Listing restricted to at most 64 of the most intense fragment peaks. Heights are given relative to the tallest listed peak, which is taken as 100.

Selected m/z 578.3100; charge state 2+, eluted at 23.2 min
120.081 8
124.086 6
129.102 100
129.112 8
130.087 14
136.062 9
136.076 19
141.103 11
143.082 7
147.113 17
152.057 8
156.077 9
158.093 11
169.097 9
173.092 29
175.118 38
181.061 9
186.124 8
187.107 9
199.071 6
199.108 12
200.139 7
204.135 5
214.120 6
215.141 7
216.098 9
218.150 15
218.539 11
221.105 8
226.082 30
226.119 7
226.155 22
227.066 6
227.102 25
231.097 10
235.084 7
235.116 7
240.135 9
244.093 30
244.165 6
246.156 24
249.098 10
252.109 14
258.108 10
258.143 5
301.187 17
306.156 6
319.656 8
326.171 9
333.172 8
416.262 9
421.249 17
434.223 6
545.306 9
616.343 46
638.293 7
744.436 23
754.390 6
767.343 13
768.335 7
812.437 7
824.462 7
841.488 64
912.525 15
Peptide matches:
1. ENAPKAEQIR, probability 0.99
PTMs: none; Molecular formula: C48H82N16O17; Monoisotopic mass: 1154.6044 Da; Error: +0.9 ppm; Measured neutral mass: 1154.605 Da
Peak assignments: R immonium (129.112), y1-NH3 (158.093), y1 (175.118), a2 (216.098), b2-H2O (226.082), b2-NH3 (227.066), b2 (244.093), y3 (416.262), y7++ (421.249), y4 (545.306), y5 (616.343), y6 (744.436), y7-NH3 (824.462), y7 (841.488), y8 (912.525)

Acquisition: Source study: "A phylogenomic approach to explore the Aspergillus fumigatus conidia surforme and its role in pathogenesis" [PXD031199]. Experimental condition: material: conidial surface peptides (trypsin shaving); medium: potato dextrose agar. Enzymatic digestion was performed using trypsin. What were the spectra measured on? Q Exactive HF.